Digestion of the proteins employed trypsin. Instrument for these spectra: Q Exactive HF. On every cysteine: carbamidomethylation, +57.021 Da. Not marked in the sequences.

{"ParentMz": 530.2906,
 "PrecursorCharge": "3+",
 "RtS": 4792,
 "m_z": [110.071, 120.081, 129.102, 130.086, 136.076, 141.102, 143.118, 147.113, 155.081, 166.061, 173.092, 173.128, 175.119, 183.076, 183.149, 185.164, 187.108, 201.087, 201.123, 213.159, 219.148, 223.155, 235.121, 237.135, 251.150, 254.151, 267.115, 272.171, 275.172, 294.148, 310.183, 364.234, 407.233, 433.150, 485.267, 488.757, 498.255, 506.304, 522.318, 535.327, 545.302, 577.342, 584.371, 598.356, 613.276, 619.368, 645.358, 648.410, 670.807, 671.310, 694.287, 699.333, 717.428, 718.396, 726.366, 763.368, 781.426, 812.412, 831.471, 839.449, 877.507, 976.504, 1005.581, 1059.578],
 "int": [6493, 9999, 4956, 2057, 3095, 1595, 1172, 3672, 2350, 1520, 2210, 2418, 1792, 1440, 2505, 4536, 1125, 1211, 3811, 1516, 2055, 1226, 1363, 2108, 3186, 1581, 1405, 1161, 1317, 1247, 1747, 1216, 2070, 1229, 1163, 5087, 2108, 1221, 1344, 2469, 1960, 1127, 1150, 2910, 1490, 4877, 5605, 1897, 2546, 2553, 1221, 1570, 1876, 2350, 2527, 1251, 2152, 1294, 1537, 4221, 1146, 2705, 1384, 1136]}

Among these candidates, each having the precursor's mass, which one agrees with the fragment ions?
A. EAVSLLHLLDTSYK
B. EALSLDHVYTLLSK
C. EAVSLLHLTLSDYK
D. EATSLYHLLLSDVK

Which one? A, EAVSLLHLLDTSYK. Matched fragment ions of the b and y series: 10 for A, 2 for B, 8 for C and 2 for D.

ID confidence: 99%
Annotation: {"110.071": "Imm-H", "129.102": "y1-H2O", "130.086": "y1-NH3", "136.076": "Imm-Y", "147.113": "y1", "173.092": "a2", "183.076": "b2-H2O", "201.087": "b2", "364.234": "int. LLH", "488.757": "y8²⁺", "498.255": "y4", "545.302": "y9²⁺", "613.276": "y5", "645.358": "y11²⁺", "726.366": "y6", "839.449": "y7", "976.504": "y8"}